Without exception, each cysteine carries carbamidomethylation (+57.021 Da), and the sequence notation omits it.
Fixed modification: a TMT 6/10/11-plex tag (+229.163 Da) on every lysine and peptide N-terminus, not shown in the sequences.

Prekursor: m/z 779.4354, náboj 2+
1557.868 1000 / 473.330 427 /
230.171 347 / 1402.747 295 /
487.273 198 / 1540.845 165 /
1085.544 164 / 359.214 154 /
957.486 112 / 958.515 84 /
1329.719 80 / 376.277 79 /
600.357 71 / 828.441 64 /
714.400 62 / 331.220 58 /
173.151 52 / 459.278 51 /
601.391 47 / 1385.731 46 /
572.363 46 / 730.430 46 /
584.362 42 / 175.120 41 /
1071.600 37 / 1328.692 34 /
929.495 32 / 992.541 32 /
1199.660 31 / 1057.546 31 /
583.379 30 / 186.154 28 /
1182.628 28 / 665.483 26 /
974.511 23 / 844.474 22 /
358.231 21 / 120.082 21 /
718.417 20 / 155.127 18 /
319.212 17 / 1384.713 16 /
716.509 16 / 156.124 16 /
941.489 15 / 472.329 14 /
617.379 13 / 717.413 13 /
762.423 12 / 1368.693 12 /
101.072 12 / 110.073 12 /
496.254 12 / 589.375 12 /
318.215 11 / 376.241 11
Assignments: y1 376.28, y2 473.33, y3 601.39, y4 730.43, y5 844.47, y6 958.52, y7 1071.60, y8 1199.66, b1 359.21, b2 487.27, b3 600.36, b4 714.40, b5 828.44, b6 957.49, b7 1085.54, y3-H2O 583.38, y3-NH3 584.36, y6-NH3 941.49, y8-NH3 1182.63, a1 331.22, a2 459.28, a3 572.36, a6 929.50, a7 1057.55, p 1557.87, imm. Q 101.07, cleaved tag 230.17
Peptide: EQINNEQPK
Reliability: 99%
PTMs: only the fixed ones; Precursor error: -0.1 ppm; Explained intensity: 75%; From protein: Cytochrome c oxidase subunit 2 (ctaC, Q0KES8); Observed mass: 1556.856 Da

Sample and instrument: The sample was prepared from Cupriavidus necator H16. Recorded for this sample: strain: H16; material: cells. Protease for the digest: trypsin. Acquisition was done on Q Exactive. Multiply charged fragments may be listed at their singly charged m/z, since the data were charge-deconvoluted.